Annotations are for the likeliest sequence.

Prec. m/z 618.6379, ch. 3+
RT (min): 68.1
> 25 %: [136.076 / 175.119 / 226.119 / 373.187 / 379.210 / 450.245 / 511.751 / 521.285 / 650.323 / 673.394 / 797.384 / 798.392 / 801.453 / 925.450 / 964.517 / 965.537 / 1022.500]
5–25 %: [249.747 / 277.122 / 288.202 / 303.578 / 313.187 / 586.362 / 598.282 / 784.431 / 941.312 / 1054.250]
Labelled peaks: 175.12 is y1 +R, 379.21 is y3 +GF, 450.25 is y4 +A, 521.29 is y5 +A, 650.32 is y6 +E, 797.38 is y7 +F, 925.45 is y9 +GA, 1022.50 is y10 +P, 511.75 is y10++, 226.12 is internal PGA, 373.19 is internal PGAF, 798.39 is y7 M+1
Possible sequences:
#1 SGTIGSSELPGAFEAAGFR (90%)
Modified residues: none
Molecular formula: C81H124N22O28
Mass error: -2.0 ppm
Matched intensity: 55%
Precursor neutral mass: 1852.892 Da
Order not shown by the fragments: S1-L9, G11-A12, G17-F18
Likely co-fragmented peptide: FQDGDLTLYQSNAILR (3+, m/z 618.65): 288.20 is y2, 586.36 is y5, 673.39 is y6, 801.45 is y7, 964.52 is y8

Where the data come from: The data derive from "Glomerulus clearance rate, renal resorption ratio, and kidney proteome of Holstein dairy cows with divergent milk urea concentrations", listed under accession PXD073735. Species of origin: Bos taurus. Recorded for this sample: strain: German Holstein; material: kidney cortex and medulla; medium: total mixed ration, 15% crude protein. Digestion of the proteins employed trypsin. Measured on Q Exactive HF.